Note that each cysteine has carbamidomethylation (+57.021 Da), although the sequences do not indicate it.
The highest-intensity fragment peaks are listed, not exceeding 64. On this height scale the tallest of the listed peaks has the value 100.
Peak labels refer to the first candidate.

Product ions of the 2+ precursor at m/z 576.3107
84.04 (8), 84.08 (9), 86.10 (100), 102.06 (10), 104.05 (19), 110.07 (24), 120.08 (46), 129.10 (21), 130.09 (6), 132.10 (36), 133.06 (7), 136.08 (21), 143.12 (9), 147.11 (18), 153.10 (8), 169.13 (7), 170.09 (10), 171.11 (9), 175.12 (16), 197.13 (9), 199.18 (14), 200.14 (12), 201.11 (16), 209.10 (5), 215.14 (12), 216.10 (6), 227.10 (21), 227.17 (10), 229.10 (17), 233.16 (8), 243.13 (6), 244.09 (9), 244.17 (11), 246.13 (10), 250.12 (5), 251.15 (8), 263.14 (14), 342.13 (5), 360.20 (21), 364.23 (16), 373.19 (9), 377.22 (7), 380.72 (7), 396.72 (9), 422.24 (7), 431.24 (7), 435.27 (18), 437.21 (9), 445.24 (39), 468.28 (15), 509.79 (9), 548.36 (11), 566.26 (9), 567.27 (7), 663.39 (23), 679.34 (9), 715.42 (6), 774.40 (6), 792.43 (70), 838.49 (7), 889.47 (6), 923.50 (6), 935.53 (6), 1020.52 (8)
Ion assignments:
- 175.12: y_1
- 437.21: y_3
- 679.34: y_5
- 792.43: y_6
- 396.72: y_6++
- 360.20: b_3
- 1020.52: y_8-H2O
- 84.04: imm. E-H2O
- 86.10: imm. L/I
- 102.06: imm. E
- 104.05: imm. M
- 120.08: imm. F
Rank 1: LVM[Oxidation]LEIDFR
Assignment confidence: 0.95
Mods: oxidation on M3 | Formula: C52H86N12O15S | Monoisotopic mass: 1150.6056 Da | Precursor error: +1.1 ppm | Matched intensity: 35% | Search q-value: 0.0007 | Neutral mass: 1150.607 Da

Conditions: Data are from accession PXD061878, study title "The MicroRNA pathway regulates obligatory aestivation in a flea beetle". Source species: Psylliodes chrysocephalus. Digestion: trypsin. Instrument: Q Exactive (fragmentation by HCD).